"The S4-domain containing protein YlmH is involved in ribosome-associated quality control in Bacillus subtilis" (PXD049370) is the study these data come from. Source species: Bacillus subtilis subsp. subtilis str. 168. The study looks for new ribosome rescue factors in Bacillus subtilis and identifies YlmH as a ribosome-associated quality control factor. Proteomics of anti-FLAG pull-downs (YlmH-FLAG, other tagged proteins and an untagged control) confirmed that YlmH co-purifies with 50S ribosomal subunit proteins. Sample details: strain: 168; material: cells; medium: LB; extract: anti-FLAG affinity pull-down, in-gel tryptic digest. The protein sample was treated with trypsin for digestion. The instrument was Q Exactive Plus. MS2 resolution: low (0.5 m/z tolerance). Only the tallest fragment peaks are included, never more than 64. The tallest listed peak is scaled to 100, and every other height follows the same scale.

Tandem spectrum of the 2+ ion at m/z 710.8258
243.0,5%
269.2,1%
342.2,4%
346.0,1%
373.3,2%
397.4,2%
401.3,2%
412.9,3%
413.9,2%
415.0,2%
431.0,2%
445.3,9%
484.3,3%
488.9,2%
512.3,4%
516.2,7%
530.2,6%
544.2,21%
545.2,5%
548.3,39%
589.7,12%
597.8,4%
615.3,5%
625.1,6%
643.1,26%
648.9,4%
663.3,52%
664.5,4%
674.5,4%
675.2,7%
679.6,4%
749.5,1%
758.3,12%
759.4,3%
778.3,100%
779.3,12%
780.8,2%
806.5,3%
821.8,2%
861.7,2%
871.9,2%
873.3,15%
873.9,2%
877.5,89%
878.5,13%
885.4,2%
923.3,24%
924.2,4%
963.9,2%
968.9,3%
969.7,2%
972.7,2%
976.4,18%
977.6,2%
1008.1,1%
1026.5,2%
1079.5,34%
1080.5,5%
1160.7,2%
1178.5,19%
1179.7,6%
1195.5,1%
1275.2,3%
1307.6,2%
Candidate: IEVCVVDDPM(ox)ER - 0.99
Share of listed intensity explained: 81%; Bond coverage: 8 of 11; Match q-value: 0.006; From protein: Uncharacterized protein YurQ (yurQ, O32158); Protein positions: 90-101; Precursor neutral mass: 1419.637 Da; Order not fixed by the main ion series: P9-R12
Matched peaks: 243.0 [b(2)] | 342.2 [b(3)] | 445.3 [b(4)] | 488.9 [y(8)(2+)] | 516.2 [a(5)] | 530.2 [y(4)-18] | 544.2 [b(5)] | 545.2 [b(5) isotope] | 548.3 [y(4)] | 589.7 [y(10)(2+)] | 615.3 [a(6)] | 643.1 [b(6)] | 663.3 [y(5)] | 664.5 [y(5) isotope] | 758.3 [b(7)] | 759.4 [b(7) isotope] | 778.3 [y(6)] | 779.3 [y(6) isotope] | 873.3 [b(8)] | 877.5 [y(7)] | 878.5 [y(7) isotope] | 976.4 [y(8)] | 1079.5 [y(9)] | 1080.5 [y(9) isotope] | 1178.5 [y(10)] | 1307.6 [y(11)]